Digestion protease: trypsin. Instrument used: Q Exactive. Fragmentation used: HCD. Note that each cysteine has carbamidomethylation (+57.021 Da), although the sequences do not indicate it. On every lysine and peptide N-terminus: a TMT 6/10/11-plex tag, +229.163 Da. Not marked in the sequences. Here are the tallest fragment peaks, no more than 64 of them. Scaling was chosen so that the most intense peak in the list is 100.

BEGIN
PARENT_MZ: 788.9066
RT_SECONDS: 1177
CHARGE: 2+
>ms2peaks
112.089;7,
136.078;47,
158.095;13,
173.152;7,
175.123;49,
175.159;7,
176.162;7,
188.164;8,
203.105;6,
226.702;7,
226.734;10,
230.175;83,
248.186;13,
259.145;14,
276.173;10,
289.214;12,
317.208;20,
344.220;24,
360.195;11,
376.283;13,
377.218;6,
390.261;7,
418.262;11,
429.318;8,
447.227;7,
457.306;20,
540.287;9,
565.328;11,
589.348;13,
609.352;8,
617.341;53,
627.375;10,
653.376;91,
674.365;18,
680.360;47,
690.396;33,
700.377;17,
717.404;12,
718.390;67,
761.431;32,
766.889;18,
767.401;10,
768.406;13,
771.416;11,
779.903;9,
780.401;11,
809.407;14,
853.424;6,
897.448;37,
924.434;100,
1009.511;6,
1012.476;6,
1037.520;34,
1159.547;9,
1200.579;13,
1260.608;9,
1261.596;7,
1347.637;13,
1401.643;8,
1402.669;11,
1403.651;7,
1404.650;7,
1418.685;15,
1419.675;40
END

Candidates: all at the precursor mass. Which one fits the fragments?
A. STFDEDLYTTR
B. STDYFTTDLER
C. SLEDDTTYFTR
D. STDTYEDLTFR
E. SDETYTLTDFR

Choice A, STFDEDLYTTR.

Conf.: 99%
Ion assignments: R-NH3 immonium at 112.089, Y immonium at 136.078, y1-NH3 at 158.095, y1 at 175.123, TT internal at 203.105, tag ion at 230.175, y2-NH3 at 259.145, y2 at 276.173, a1 at 289.214, b1 at 317.208, y3-NH3 at 360.195, y3 at 377.218, a2 at 390.261, b2 at 418.262, y4 at 540.287, b3 at 565.328, y5 at 653.376, b4 at 680.360, y6 at 768.406, prec-H2O++ at 779.903, prec-NH3++ at 780.401, b5 at 809.407, y7 at 897.448, b6 at 924.434, a7 at 1009.511, y8 at 1012.476, b7 at 1037.520, y9 at 1159.547, b8 at 1200.579, y10 at 1260.608, y10 M+1 at 1261.596, b10 at 1402.669, b10 M+1 at 1403.651, b10 M+2 at 1404.650